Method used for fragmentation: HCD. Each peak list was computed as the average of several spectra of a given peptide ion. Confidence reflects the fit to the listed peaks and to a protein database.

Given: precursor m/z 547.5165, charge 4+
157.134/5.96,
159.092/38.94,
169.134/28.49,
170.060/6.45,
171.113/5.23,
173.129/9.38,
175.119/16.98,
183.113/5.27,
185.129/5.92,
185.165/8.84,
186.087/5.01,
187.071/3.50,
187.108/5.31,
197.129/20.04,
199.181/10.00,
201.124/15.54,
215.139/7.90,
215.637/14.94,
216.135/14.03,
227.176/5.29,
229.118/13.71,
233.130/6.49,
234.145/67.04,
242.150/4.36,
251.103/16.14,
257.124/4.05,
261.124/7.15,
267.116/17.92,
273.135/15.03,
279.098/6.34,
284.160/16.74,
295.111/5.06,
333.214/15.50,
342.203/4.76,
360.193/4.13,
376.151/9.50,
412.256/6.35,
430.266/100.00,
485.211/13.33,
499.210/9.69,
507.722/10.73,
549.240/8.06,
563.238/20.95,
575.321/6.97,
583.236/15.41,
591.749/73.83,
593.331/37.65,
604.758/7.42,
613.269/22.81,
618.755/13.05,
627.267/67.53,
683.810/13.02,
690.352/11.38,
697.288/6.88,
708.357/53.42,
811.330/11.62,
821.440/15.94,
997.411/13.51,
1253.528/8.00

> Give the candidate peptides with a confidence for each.
MYQHHNWQGALLDYPVSK (0.99)

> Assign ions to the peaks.
ion	m/z
y4	430.266
b9^2+	591.749
b10^2+	627.267
y2	234.145
y6	708.357
imm W	159.092
y5	593.331
int. PV-CO	169.134
b8^2+	563.238
int. PV	197.129
a2	267.116
int. PVS	284.160
int. DY-CO	251.103
y7	821.440
int. LD-CO	201.124
y3	333.214
b9-NH3^2+	583.236
y4^2+	215.637
y2-H2O	216.135
int. LD	229.118
b7	997.411
b10-NH3^2+	618.755
b11^2+	683.810
b6	811.330
y6-H2O	690.352
int. LL-CO	199.181
b7^2+	499.210
int. DYP	376.151
b10	1253.528
int. YP	261.124
y5-H2O	575.321
b5	697.288
int. YP-CO	233.130
y4-H2O	412.256
int. DY	279.098
int. AL-CO	157.134
int. AL	185.129
int. VS	187.108
int. LL	227.176
b2	295.111
int. QG	186.087
int. LLD	342.203
int. GAL	242.150
int. YPV	360.193
int. QGA	257.124